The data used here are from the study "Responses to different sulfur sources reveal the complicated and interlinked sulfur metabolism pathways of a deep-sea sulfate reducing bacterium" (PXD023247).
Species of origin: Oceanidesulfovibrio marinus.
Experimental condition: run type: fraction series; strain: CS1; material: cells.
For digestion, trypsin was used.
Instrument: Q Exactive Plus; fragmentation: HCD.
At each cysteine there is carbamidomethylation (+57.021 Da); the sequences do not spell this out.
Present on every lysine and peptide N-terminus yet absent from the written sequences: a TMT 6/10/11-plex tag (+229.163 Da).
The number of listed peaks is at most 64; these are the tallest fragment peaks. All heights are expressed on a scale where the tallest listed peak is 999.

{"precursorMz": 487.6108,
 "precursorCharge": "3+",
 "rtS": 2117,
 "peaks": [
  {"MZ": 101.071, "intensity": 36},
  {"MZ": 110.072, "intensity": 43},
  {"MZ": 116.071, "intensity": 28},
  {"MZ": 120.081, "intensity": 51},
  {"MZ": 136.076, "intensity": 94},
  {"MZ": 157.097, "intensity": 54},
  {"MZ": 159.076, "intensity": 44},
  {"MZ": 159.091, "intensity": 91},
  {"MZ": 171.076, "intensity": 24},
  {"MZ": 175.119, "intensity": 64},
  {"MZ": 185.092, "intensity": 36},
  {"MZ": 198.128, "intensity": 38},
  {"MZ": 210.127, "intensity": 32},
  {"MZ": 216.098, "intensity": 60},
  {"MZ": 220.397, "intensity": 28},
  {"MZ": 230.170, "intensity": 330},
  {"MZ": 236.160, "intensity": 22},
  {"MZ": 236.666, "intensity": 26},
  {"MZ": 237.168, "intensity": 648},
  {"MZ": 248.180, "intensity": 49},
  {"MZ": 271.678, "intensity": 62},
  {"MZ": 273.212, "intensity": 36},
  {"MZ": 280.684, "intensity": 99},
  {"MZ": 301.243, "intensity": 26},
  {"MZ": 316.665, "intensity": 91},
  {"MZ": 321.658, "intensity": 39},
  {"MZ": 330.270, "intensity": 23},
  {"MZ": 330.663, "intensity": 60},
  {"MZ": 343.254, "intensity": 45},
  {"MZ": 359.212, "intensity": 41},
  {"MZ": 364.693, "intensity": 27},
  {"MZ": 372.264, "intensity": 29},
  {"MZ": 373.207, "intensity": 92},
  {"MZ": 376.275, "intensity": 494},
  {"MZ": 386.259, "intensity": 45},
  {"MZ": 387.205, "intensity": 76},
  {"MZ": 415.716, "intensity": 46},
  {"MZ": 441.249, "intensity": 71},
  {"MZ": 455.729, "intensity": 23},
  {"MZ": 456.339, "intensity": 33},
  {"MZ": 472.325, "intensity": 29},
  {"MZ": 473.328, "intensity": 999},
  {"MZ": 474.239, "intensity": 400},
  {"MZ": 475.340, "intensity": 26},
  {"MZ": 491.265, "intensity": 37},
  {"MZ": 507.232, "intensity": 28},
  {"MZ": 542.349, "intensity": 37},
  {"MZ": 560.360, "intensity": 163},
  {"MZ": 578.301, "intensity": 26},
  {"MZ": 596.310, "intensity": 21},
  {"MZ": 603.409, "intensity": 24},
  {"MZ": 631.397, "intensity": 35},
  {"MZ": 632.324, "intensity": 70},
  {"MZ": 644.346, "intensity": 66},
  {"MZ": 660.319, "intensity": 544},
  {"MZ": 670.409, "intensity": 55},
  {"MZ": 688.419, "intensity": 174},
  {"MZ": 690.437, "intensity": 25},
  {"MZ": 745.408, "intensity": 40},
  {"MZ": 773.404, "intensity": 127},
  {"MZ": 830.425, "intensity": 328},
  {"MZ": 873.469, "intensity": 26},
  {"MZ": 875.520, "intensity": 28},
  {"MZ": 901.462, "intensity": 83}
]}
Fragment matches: y1 +K at 376.275 | y2 +P at 473.328 | y2^2+ at 237.168 | y3 +S at 560.360 | y3^2+ at 280.684 | y4 +A at 631.397 | y5 +G at 688.419 | b1 +E at 359.212 | b2 +D at 474.239 | b3 +W at 660.319 | b4 +L at 773.404 | b5 +G at 830.425 | b6 +A at 901.462 | y3-H2O at 542.349 | y3-H2O^2+ at 271.678 | y5-H2O at 670.409 | a3 at 632.324 | a4 at 745.408 | a6 at 873.469 | internal-SP-CO at 157.097 | internal-AS at 159.076 | internal-SP at 185.092 | internal-GAS at 216.098 | imm(W) at 159.091 | tag ion at 230.170
Best match: EDWLGASPK 0.99
PTMs: only the fixed ones | Backbone bonds with an ion: 8 of 8 | Precursor neutral mass: 1459.811 Da | Stretches of unproven order: none